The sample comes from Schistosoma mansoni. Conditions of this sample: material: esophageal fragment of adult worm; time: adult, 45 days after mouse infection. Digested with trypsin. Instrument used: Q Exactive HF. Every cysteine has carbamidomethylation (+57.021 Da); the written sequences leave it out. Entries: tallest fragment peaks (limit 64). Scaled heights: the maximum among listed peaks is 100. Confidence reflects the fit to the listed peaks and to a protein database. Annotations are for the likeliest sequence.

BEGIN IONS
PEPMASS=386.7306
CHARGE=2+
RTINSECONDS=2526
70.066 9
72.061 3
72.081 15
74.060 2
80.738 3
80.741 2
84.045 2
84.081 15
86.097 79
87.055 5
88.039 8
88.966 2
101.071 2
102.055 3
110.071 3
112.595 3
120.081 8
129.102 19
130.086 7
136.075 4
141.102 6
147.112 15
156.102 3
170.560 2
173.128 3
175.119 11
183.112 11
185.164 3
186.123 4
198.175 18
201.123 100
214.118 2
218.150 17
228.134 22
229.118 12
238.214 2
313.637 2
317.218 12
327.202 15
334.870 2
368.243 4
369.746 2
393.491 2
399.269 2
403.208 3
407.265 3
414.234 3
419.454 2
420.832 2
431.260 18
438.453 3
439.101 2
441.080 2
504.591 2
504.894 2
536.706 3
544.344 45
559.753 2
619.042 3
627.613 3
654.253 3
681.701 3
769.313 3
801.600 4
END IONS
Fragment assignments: 147.112 y1+; 218.150 y2+; 317.218 y3+; 431.260 y4+; 544.344 y5+; 229.118 b2+; 129.102 y1-H2O+; 130.086 y1-NH3+; 414.234 y4-NH3+; 88.039 a1+; 201.123 a2+; 186.123 int. NV-CO; 214.118 int. NV; 228.134 int. LN; 327.202 int. LNV; 72.081 imm. V; 84.081 imm. K-NH3; 86.097 imm. L/I; 87.055 imm. N
Matches: {"DLLNVAK": 0.98}
Mods: none; Molecular formula: C34H61N9O11; Monoisotopic mass: 771.4491 Da; Intensity explained: 72%; Bond coverage: 5 of 6; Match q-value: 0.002; From protein: rRNA 2'-O-methyltransferase fibrillarin (A0A3Q0KF71); Residues: 207-213; Organism: Schistosoma mansoni; Measured neutral mass: 771.447 Da